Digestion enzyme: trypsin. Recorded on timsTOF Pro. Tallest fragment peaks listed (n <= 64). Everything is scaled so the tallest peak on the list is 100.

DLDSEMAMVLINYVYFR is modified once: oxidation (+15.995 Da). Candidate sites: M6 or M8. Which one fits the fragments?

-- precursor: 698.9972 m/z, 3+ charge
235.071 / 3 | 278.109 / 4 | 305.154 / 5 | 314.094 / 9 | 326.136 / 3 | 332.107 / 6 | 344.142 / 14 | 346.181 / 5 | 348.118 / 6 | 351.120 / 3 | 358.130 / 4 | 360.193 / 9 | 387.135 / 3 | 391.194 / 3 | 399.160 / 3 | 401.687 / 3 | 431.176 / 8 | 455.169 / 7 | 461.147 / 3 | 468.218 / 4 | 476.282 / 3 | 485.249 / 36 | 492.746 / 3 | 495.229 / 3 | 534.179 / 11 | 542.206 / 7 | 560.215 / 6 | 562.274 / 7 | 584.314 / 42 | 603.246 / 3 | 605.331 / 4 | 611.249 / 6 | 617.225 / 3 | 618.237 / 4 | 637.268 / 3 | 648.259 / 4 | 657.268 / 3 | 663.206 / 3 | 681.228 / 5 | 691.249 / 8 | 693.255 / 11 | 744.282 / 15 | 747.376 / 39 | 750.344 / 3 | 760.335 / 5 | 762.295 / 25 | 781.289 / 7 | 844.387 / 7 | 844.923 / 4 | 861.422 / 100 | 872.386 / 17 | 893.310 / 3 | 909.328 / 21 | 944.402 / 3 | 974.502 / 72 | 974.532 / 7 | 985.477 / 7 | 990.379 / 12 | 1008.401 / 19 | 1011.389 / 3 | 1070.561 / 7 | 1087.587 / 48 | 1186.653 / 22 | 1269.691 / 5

What is seen for b6 at 691.249 and b7 at 762.295 fits M8 and does not fit M6. The modification is assigned to M8: DLDSEMAM[Oxidation]VLINYVYFR.

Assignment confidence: very high
Ions assigned: 278.109 -> int. NY, 305.154 -> y2-NH3, 314.094 -> int. DSE-H2O, 326.136 -> b3-H2O, 332.107 -> int. DSE, 344.142 -> b3, 348.118 -> int. SEM, 360.193 -> int. M[Oxidation]VL, 391.194 -> int. INY, 431.176 -> b4, 468.218 -> y3-NH3, 485.249 -> y3, 542.206 -> b5-H2O, 560.215 -> b5, 584.314 -> y4, 691.249 -> b6, 744.282 -> b7-H2O, 747.376 -> y5, 762.295 -> b7, 844.387 -> y6-NH3, 861.422 -> y6, 909.328 -> b8, 944.402 -> b9-CH4SO, 974.502 -> y7, 990.379 -> b9-H2O, 1008.401 -> b9, 1070.561 -> y8-NH3, 1087.587 -> y8, 1186.653 -> y9, 1269.691 -> y10-CH4SO